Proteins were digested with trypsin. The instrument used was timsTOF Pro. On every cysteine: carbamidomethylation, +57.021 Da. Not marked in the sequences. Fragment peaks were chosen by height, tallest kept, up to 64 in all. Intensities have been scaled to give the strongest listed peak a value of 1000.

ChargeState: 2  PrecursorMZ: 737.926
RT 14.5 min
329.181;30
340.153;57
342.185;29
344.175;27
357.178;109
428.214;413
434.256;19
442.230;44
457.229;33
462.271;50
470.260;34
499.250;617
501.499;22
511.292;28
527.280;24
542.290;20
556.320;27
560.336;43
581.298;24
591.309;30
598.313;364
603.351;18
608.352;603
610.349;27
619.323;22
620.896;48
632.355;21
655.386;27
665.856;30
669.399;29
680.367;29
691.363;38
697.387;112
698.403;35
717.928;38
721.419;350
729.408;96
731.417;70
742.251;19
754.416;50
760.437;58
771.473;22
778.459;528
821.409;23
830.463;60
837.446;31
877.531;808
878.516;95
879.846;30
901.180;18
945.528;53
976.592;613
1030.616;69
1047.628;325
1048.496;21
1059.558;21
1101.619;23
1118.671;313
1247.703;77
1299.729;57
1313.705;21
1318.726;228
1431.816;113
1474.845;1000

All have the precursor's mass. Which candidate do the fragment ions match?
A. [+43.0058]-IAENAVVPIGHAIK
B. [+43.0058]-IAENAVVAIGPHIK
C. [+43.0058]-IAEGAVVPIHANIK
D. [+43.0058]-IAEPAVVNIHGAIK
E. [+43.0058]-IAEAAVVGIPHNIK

E, sequence [+43.0058]-IAEAAVVGIPHNIK.

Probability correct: 85%
Ion assignments:
a3 329.181
b3 357.178
b4 428.214
b5 499.250
y4 511.292
b6 598.313
y5 608.352
b7 697.387
precursor-17^2 729.408
b8 754.416
y7 778.459
y8 877.531
y9 976.592
y10-17 1030.616
y10 1047.628
b11 1101.619
y11 1118.671
y12 1247.703
y13 1318.726
precursor 1474.845